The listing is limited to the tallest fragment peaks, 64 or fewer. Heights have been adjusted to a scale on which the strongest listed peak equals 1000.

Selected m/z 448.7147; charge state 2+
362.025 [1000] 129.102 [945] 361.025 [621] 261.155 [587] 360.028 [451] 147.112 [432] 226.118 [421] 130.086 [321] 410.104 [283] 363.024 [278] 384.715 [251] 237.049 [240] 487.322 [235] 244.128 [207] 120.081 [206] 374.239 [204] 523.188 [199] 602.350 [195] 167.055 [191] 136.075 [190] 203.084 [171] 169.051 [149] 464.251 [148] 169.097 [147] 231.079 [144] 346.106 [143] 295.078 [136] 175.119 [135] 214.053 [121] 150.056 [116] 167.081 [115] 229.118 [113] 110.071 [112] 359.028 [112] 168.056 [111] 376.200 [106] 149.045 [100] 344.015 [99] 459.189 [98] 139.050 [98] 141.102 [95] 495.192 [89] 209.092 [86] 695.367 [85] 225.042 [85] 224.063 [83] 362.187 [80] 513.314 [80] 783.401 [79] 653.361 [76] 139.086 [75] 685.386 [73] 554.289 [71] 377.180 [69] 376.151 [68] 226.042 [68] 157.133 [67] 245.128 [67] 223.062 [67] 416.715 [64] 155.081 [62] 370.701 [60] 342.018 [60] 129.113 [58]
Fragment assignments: 147.11 (y1), 261.16 (y2), 374.24 (y3), 487.32 (y4), 602.35 (y5), 295.08 (b2), 410.10 (b3), 523.19 (b4), 129.10 (y1-18), 130.09 (y1-17), 244.13 (y2-17), 685.39 (y6-64), 231.08 (b2-64), 346.11 (b3-64), 459.19 (b4-64), 495.19 (a4), 416.72 (precursor-64^2), 376.15 (internal-M(ox)DL)
Rank 1: M(ox)M(ox)DLINK
Confidence: 99%
Competing matches: none
Modified residues: oxidation on M1 and oxidation on M2 | Precursor mass error: +0.6 ppm | Intensity explained: 38% | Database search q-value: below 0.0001 | Neutral mass: 895.415 Da

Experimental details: The sample was digested using trypsin. Acquired on Q Exactive with HCD.